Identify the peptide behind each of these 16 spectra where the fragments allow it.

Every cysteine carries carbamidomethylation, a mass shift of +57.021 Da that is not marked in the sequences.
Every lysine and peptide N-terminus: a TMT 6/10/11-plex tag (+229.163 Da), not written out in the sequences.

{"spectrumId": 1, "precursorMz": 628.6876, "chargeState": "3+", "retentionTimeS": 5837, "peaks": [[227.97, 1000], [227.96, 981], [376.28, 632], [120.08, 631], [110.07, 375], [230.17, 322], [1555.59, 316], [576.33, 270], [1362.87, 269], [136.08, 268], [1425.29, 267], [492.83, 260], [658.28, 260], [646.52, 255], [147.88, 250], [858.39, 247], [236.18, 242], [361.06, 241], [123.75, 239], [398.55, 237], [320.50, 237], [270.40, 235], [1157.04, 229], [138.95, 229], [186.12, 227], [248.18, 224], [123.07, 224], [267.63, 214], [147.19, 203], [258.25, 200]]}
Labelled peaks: none made
Assignment: no reliable match
Measured neutral mass: 1883.041 Da

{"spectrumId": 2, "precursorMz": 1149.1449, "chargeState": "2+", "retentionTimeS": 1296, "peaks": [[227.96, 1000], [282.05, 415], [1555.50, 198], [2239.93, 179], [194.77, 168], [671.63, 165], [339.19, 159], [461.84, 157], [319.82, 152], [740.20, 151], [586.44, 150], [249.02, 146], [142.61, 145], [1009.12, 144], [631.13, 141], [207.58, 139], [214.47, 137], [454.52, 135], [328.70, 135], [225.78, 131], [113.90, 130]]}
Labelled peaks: none made
Assignment: no peptide assigned
Measured neutral mass: 2296.275 Da

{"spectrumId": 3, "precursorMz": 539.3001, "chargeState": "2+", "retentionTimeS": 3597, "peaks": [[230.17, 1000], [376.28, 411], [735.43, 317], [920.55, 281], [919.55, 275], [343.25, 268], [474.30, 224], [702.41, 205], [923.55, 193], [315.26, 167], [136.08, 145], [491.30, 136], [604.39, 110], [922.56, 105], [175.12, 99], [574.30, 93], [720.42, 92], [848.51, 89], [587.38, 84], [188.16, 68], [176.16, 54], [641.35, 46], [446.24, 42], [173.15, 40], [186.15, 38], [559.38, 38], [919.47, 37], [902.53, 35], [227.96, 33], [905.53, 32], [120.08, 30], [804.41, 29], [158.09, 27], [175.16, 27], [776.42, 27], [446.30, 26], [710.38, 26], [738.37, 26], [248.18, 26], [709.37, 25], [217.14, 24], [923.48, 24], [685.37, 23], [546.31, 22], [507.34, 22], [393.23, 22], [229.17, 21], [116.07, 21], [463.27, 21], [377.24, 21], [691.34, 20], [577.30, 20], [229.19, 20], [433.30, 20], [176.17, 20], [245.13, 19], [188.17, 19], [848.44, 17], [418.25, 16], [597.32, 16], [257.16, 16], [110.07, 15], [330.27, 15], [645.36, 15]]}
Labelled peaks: none made
Assignment: unidentified
Measured neutral mass: 1076.586 Da

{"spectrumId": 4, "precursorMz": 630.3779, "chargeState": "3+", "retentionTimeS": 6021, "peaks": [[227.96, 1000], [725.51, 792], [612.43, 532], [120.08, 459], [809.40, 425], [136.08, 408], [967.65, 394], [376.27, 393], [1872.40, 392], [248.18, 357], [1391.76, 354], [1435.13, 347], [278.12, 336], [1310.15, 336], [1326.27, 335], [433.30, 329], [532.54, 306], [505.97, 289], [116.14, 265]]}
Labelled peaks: y1 +K at 376.27; y2 +G at 433.30; y5 +SCE at 809.40; b4 at 612.43; b5 +L at 725.51
Assignment: VLLGLLEISCEGK
Match confidence: confident, 99%
Calculated monoisotopic mass: 1888.1109 Da
Measured neutral mass: 1888.112 Da
Order not shown by the fragments: V1-G4, L6-I8, S9-E11

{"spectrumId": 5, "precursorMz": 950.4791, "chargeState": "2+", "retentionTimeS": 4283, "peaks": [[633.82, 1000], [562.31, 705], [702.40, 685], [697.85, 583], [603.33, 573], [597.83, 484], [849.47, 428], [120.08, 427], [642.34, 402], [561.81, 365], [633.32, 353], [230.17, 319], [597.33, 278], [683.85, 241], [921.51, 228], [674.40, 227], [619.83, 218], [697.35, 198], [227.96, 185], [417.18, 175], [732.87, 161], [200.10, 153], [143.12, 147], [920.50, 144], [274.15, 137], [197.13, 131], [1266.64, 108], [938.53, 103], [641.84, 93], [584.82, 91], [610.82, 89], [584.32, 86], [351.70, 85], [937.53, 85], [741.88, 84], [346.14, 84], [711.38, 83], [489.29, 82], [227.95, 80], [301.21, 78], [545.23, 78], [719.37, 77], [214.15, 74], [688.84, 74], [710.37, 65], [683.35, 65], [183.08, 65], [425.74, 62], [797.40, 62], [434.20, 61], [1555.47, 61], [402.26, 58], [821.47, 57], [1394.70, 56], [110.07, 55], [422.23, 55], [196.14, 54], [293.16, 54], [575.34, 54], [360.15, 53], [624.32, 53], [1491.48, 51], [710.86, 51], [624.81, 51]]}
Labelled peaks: none made
Assignment: no peptide assigned
Measured neutral mass: 1898.944 Da

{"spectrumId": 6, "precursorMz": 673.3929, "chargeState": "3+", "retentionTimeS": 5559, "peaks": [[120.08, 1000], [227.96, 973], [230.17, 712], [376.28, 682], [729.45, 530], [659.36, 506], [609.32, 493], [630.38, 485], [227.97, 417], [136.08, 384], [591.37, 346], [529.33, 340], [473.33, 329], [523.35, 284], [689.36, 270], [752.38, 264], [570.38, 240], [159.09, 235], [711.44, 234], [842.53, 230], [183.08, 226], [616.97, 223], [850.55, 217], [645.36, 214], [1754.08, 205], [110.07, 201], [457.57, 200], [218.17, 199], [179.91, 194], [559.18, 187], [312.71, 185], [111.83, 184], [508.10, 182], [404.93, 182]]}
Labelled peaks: y1 +K at 376.28; y3 +SQ at 591.37; y9²⁺ at 645.36; b2 +WL at 529.33; b3 +T at 630.38; b4 +V at 729.45; b5 +I at 842.53; b4-H2O at 711.44; imm W at 159.09; tag ion at 230.17
Assignment: WLTVITENLQSQK
Match confidence: fairly confident, 85%
Calculated monoisotopic mass: 2017.1614 Da
Measured neutral mass: 2017.157 Da
Order not shown by the fragments: W1-L2, T6-Q10, S11-Q12

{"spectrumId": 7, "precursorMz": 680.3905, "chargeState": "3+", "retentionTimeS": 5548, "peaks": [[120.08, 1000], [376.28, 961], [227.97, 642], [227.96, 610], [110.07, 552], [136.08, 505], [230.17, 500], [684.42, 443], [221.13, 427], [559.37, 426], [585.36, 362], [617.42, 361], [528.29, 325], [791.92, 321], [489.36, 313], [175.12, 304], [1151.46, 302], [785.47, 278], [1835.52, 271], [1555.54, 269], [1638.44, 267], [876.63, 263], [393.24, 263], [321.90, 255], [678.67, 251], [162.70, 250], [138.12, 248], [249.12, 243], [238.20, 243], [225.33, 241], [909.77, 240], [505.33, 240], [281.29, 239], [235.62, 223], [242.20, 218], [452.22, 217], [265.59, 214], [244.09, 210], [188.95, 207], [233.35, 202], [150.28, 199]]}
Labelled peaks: y1 +K at 376.28; y2 +I at 489.36; y3 +Q at 617.42; b3 +VQQ at 585.36; b4 +V at 684.42; b5 +T at 785.47; imm F at 120.08; tag ion at 230.17
Assignment: VQQVTFEFDVQIK
Match confidence: confident, 98%
Calculated monoisotopic mass: 2038.1505 Da
Measured neutral mass: 2038.150 Da
Order not shown by the fragments: V1-Q3, F6-V10

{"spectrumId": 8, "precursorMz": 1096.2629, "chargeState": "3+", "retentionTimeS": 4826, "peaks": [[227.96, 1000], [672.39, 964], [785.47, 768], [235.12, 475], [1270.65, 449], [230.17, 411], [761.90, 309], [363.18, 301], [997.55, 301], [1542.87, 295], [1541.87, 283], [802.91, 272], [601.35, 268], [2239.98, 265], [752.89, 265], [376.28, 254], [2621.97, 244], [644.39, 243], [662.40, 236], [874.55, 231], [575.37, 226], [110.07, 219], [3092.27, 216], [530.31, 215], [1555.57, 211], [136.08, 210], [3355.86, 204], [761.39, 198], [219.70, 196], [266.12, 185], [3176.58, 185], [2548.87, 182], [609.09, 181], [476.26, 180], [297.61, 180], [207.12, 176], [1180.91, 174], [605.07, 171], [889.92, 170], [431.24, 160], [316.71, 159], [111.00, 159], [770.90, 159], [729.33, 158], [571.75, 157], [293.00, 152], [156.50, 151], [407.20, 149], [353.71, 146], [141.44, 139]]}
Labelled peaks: y1 +K at 376.28; y3 +AQ at 575.37; y4 +S at 662.40; y6 +VL at 874.55; y13 at 1541.87; b2 +NS at 431.24; b3 +V at 530.31; b4 +A at 601.35; b5 +A at 672.39; b6 +L at 785.47; b8 +PD at 997.55; b11 +GTD at 1270.65; b13²⁺ +PH at 752.89; y4-H2O at 644.39; int PHQ at 363.18; int PHQL at 476.26; imm H at 110.07; tag ion at 230.17; y13 iso1 at 1542.87
Assignment: NSVAALPDGTDPHQLPGLDGLDVLSAQK
Match confidence: fairly confident, 90%
Calculated monoisotopic mass: 3285.7611 Da
Measured neutral mass: 3285.767 Da
Order not shown by the fragments: N1-S2, P7-D8, G9-D11, P12-H13, Q14-L15, P16-D22, V23-L24, A26-Q27

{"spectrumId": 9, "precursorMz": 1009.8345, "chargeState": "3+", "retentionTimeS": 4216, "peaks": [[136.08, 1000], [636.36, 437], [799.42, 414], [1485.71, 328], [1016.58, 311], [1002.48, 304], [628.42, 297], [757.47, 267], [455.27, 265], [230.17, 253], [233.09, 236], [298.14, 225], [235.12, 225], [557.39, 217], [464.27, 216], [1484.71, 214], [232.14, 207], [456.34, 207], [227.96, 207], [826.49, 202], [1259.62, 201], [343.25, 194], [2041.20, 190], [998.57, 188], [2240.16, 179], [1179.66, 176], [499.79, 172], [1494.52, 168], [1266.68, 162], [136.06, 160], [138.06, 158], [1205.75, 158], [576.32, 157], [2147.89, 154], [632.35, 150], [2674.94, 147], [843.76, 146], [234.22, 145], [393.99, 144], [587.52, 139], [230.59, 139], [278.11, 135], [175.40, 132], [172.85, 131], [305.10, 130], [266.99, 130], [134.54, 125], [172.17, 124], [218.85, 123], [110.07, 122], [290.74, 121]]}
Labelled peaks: y2 +GR at 232.14; y6 at 636.36; y7 +Y at 799.42; y14 at 1484.71; b1 +L at 343.25; b2 +L at 456.34; b3 +T at 557.39; b4 +A at 628.42; b5 +E at 757.47; b8 +STA at 1016.58; b9 +Y at 1179.66; b10 +S at 1266.68; b6-H2O at 826.49; b8-H2O at 998.57; int PH at 235.12; int YN at 278.11; int PEA at 298.14; imm H at 110.07; imm Y at 136.08; tag ion at 230.17; y14 iso1 at 1485.71
Assignment: LLTAESTAYSYNPEASVSDYPHAVGR
Match confidence: fairly confident, 90%
Calculated monoisotopic mass: 3026.4824 Da
Measured neutral mass: 3026.482 Da
Order not shown by the fragments: S6-A8, Y11-N12, P13-D19, P21-V24, G25-R26

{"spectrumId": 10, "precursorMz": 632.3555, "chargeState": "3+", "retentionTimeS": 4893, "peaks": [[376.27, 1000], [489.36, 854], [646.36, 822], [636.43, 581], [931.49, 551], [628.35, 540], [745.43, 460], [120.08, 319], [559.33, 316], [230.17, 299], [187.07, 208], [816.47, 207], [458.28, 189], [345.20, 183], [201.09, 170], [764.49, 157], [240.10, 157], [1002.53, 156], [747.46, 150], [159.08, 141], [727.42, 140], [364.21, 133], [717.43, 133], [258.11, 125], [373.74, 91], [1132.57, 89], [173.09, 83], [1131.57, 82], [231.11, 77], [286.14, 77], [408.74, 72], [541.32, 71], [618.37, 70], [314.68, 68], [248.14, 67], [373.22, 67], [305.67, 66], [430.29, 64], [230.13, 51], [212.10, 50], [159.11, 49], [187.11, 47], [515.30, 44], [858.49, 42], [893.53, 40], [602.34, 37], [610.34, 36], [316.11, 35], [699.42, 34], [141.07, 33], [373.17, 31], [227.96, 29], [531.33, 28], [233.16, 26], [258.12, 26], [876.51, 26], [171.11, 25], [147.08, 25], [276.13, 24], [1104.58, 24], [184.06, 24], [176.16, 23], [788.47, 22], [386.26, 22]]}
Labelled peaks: y1 +K at 376.27; y2 +L at 489.36; y3 +F at 636.43; y4 +Q at 764.49; y5 +E at 893.53; b1 +D at 345.20; b2 +L at 458.28; b3 +T at 559.33; b4 +S at 646.36; b5 +V at 745.43; b6 +A at 816.47; b7 +D at 931.49; b8 +A at 1002.53; b9 +E at 1131.57; y4-NH3 at 747.46; b3-H2O at 541.32; b4-H2O at 628.35; b5-H2O at 727.42; a2 at 430.29; a3 at 531.33; a4 at 618.37; a5 at 717.43; a6 at 788.47; int AD-CO at 159.08; int SV-CO at 159.11; int VA at 171.11; int AE-CO at 173.09; int AD at 187.07; int SV at 187.11; int AE at 201.09; int EQ-H2O at 240.10; int QF-CO at 248.14; int EQ at 258.11; int QF at 276.13; int VAD at 286.14; int DAE at 316.11; int SVAD at 373.17; imm F at 120.08; tag ion at 230.17; b9 iso1 at 1132.57
Assignment: DLTSVADAEQFLK
Match confidence: confident, 99%
Calculated monoisotopic mass: 1894.0453 Da
Measured neutral mass: 1894.045 Da
Order not shown by the fragments: none

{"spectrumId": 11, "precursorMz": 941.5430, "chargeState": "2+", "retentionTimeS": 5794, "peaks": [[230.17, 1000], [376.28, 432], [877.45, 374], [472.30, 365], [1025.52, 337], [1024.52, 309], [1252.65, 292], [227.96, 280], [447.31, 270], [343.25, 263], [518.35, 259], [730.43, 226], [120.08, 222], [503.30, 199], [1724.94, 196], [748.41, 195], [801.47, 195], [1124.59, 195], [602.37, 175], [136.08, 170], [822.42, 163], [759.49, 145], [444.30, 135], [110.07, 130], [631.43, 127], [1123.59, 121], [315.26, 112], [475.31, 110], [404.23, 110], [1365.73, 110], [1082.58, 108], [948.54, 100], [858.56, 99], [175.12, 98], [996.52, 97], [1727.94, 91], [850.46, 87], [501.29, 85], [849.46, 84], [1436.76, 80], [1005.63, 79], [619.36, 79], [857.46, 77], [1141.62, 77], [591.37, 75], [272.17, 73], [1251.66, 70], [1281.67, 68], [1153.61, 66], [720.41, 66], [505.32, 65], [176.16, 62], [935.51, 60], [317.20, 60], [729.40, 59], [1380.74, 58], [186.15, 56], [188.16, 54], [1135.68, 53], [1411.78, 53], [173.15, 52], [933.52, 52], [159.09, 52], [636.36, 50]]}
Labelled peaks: y1 +K at 376.28; y2 +A at 447.31; y3 +A at 518.35; y4 +L at 631.43; y5 +Q at 759.49; y6 +V at 858.56; y7 +F at 1005.63; b1 +L at 343.25; b2 +E at 472.30; b3 +F at 619.36; b4 +E at 748.41; b5 +E at 877.45; b6 +F at 1024.52; b7 +V at 1123.59; b8 +Q at 1251.66; a1 at 315.26; a2 at 444.30; a3 at 591.37; a4 at 720.41; a5 at 849.46; a6 at 996.52; imm F at 120.08; tag ion at 230.17; a5 iso1 at 850.46; b6 iso1 at 1025.52
Assignment: LEFEEFVQLAAK
Match confidence: confident, 99%
Calculated monoisotopic mass: 1881.0653 Da
Measured neutral mass: 1881.071 Da
Order not shown by the fragments: none

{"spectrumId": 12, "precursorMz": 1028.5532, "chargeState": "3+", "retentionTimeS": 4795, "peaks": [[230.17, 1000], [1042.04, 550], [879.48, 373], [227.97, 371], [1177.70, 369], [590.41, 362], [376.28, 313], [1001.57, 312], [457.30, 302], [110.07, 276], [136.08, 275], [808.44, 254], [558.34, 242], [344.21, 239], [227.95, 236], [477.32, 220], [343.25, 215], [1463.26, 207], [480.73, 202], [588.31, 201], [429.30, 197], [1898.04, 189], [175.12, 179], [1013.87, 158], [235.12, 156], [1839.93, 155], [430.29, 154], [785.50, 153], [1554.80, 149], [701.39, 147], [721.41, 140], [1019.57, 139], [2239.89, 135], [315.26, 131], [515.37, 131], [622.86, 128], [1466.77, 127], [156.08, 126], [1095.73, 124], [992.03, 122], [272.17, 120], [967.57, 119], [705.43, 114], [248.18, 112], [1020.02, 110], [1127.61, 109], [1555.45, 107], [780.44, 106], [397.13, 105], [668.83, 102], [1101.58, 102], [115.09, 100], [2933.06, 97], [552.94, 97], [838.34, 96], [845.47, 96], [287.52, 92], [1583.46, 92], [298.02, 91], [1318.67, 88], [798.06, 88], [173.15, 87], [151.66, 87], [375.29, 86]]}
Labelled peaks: y1 +R at 175.12; y2 +P at 272.17; y6 at 588.31; y7 +L at 701.39; y11 at 1101.58; y15 at 1554.80; y18 +PST at 1839.93; y20²⁺ +SR at 1042.04; b1 +L at 343.25; b2 +S at 430.29; b5 +LLE at 785.50; b7 +TD at 1001.57; b9²⁺ +SR at 622.86; b16²⁺ at 992.03; b19²⁺ +TVA at 1127.61; y25-H2O²⁺ at 1318.67; a1 at 315.26; a3 at 515.37; tag ion at 230.17
Assignment: LSLLETDSRPSTPQLDTVAELGTASPR
Match confidence: fairly confident, 90%
Calculated monoisotopic mass: 3082.6349 Da
Measured neutral mass: 3082.638 Da
Order not shown by the fragments: L3-E5, T6-D7, S8-R9, P10-T12, P13-D16, T17-A19, G22-S25

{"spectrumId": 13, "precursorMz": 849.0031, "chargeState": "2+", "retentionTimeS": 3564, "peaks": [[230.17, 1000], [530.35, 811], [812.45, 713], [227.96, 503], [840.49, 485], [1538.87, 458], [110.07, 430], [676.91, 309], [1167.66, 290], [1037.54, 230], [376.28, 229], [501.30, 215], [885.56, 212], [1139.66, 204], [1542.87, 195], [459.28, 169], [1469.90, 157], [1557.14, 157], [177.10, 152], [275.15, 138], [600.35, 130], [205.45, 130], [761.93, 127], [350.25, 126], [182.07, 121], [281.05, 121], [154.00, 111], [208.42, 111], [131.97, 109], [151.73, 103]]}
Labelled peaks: y1 +K at 376.28; y3 +PG at 530.35; y6 +ELL at 885.56; y10²⁺ at 676.91; b2 +DR at 501.30; b5 +PVD at 812.45; b8 +ELL at 1167.66; b7-NH3 at 1037.54; a8 at 1139.66; parent-NH3²⁺ at 840.49; tag ion at 230.17
Assignment: DRPVDELLPGK
Match confidence: confident, 99%
Calculated monoisotopic mass: 1695.9925 Da
Measured neutral mass: 1695.992 Da
Order not shown by the fragments: P3-D5, E6-L8, P9-G10

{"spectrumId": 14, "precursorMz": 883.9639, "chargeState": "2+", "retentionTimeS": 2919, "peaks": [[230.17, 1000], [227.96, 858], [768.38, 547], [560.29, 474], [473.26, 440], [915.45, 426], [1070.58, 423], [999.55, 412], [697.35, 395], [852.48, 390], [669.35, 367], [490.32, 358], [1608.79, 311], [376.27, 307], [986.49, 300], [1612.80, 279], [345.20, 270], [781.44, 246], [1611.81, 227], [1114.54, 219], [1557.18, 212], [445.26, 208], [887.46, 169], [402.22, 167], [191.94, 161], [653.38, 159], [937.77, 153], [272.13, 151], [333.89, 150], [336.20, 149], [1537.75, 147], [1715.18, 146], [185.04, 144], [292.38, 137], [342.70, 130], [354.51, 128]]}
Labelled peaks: y1 +K at 376.27; y2 +N at 490.32; y3 +Y at 653.38; y4 +Q at 781.44; y5 +A at 852.48; y6 +F at 999.55; y7 +A at 1070.58; b1 +D at 345.20; b2 +G at 402.22; b3 +A at 473.26; b4 +S at 560.29; b5 +H at 697.35; b6 +A at 768.38; b7 +F at 915.45; b8 +A at 986.49; b9 +Q at 1114.54; a3 at 445.26; a5 at 669.35; a7 at 887.46; tag ion at 230.17
Assignment: DGASHAFAQYNK
Match confidence: confident, 99%
Calculated monoisotopic mass: 1765.9153 Da
Measured neutral mass: 1765.913 Da
Order not shown by the fragments: none

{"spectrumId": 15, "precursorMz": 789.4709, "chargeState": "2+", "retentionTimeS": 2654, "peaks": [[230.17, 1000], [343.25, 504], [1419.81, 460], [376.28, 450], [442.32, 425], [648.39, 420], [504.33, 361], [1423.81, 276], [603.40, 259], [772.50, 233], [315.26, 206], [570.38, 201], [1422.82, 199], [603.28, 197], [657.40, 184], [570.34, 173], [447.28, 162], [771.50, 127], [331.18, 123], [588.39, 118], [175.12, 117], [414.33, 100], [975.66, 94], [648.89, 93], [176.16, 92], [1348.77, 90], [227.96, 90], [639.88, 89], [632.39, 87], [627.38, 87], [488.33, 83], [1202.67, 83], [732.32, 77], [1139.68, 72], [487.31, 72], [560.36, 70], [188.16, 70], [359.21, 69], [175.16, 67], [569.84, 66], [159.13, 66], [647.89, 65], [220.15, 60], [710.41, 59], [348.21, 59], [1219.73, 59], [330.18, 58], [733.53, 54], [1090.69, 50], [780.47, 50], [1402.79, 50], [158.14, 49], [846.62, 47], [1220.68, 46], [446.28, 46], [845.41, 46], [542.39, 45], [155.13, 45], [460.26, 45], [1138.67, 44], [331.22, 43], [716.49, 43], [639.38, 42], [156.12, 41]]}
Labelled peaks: y1 +K at 376.28; y2 +K at 733.53; y3 +L at 846.62; y4 +E at 975.66; y4²⁺ at 488.33; y5 +D at 1090.69; y6 +E at 1219.73; b1 +E at 359.21; b3 +ED at 603.28; b4 +E at 732.32; b5 +L at 845.41; b6 +K at 1202.67; a1 at 331.22; a2 at 460.26; parent-H2O²⁺ at 780.47; tag ion at 230.17
Assignment: EEDELKK
Match confidence: confident, 99%
Calculated monoisotopic mass: 1576.9281 Da
Measured neutral mass: 1576.927 Da
Order not shown by the fragments: none

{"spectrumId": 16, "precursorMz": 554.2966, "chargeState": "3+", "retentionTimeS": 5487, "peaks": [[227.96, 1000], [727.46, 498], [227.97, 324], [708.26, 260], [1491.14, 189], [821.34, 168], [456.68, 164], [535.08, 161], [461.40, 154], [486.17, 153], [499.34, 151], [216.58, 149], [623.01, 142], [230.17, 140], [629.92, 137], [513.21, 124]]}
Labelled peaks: y5 at 708.26; y6 +L at 821.34; b3 +LGV at 499.34; b5 +LD at 727.46; tag ion at 230.17
Assignment: LGVLDLLDEECR
Match confidence: fairly confident, 90%
Calculated monoisotopic mass: 1659.8705 Da
Measured neutral mass: 1659.868 Da
Order not shown by the fragments: L1-V3, L4-D5, D8-R12

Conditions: The analysed material came from Drosophila melanogaster. Conditions of this sample: material: embryos; time: 18-24 h after egg laying; extract: anti-HA immunoprecipitation; mixed conditions: BRWD3-HA IP and Oregon-R control IP, 3 replicates each. The peptides come from proteins digested with trypsin. The spectra come from Orbitrap Fusion, and fragmentation was by HCD.